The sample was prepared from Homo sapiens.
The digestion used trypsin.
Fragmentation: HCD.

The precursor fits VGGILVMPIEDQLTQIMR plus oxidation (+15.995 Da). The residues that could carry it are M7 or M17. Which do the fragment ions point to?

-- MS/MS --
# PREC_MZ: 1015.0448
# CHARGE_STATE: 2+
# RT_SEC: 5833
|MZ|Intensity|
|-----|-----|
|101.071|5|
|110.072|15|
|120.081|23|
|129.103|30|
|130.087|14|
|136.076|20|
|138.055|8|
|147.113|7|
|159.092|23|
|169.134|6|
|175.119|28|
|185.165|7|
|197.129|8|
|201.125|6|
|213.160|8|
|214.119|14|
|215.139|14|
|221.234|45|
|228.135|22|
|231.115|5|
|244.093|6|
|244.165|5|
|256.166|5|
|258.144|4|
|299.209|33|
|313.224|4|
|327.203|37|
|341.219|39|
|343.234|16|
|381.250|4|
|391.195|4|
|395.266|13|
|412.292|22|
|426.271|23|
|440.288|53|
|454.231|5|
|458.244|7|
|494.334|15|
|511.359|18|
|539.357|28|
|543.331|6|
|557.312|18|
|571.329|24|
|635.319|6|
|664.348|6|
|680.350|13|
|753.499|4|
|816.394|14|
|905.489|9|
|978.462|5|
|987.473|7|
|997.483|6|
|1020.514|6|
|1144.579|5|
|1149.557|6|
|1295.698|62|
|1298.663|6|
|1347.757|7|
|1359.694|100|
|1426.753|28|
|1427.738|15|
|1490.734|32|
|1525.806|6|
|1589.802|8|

Putting the modification on M17 matches y11 2+ at 680.350, y7 at 905.489 and y11 at 1359.694; putting it on M7 does not. The modification resides on M17; written in full, VGGILVMPIEDQLTQIM(ox)R.

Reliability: 0.99
Peak annotations: y1 = 175.12, y5 = 664.35, y7 = 905.49, y8 = 1020.51, y9 = 1149.56, y11 = 1359.69, y11 2+ = 680.35, y12 = 1490.73, y13 = 1589.80, b3 = 214.12, b4 = 327.20, b5 = 440.29, b6 = 539.36, y11-CH4SO = 1295.70, y13-CH4SO = 1525.81, a2 = 129.10, a4 = 299.21, a5 = 412.29, a6 = 511.36, internal-GGI = 228.14, internal-GGIL = 341.22, imm(Q) = 101.07